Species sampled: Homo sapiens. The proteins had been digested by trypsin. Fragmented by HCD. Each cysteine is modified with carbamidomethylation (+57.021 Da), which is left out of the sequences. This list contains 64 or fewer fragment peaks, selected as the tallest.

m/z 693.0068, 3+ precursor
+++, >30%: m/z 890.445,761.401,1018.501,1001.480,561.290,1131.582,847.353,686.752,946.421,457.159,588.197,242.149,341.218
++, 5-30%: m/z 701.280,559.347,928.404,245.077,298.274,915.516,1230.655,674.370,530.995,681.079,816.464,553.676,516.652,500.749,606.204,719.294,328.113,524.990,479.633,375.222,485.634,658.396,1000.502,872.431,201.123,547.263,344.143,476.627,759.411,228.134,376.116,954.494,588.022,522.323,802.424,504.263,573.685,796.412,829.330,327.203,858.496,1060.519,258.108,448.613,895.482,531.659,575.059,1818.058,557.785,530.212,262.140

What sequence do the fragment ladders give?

The precursor at m/z 693.0068 with charge 3+ has a neutral mass of 2075.999 Da.

y ions, from the C-terminus, starting at water plus a proton (19.018):
y2 262.140: +243.122 = a gap that may be D + K, or R + S (this step gives no order)
y3 375.222: +113.082 = L/I
y4 504.263: +129.041 = E
y5 561.290: +57.027 = G
y6 674.370: +113.080 = L/I
y7 761.401: +87.031 = S
y8 890.445: +129.044 = E
y9 1018.501: +128.056 = Q
y10 1131.582: +113.081 = L/I
y11 1230.655: +99.073 = V
The whole peptide (MH+) lies 846.35 above the last y ion, matching a gap, not read here

The b ladder begins at 1.007 (a proton) and is read from the N-terminus:
b 606.204: +605.197 = a gap, not read here
b 719.294: +113.090 = L/I
b 847.353: +128.059 = Q
b 946.421: +99.068 = V

These singly charged ions give only part of the sequence: [605.197 Da]LQVLQESLGEL[243.122 Da]. Mass does not tell L from I, so L stands for either.

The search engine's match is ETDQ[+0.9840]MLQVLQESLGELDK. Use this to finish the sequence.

605.197: ETDQ[+0.9840]M, 605.200 by calculation
243.122: DK, 243.122 by calculation
Peptide mass: 2075.993 Da (calculated).

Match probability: 0.99
Fragment annotation: 262.140 = y2+ +DK; 375.222 = y3+ +L; 504.263 = y4+ +E; 561.290 = y5+ +G; 674.370 = y6+ +L; 761.401 = y7+ +S; 890.445 = y8+ +E; 1018.501 = y9+ +Q; 1131.582 = y10+ +L; 1230.655 = y11+ +V; 606.204 = b5+; 719.294 = b6+ +L; 847.353 = b7+ +Q; 946.421 = b8+ +V; 872.431 = y8-H2O+; 1000.502 = y9-H2O+; 1001.480 = y9-NH3+; 500.749 = y9-H2O++; 557.785 = y10-NH3++; 328.113 = b3-H2O+; 457.159 = b4-H2O+; 588.197 = b5-H2O+; 701.280 = b6-H2O+; 829.330 = b7-H2O+; 928.404 = b8-H2O+; 201.123 = internal SL; 228.134 = internal QV; 242.149 = internal LQ; 245.077 = internal DQ[+0.9840]; 258.108 = internal QE; 341.218 = internal LQV; 376.116 = internal DQ[+0.9840]M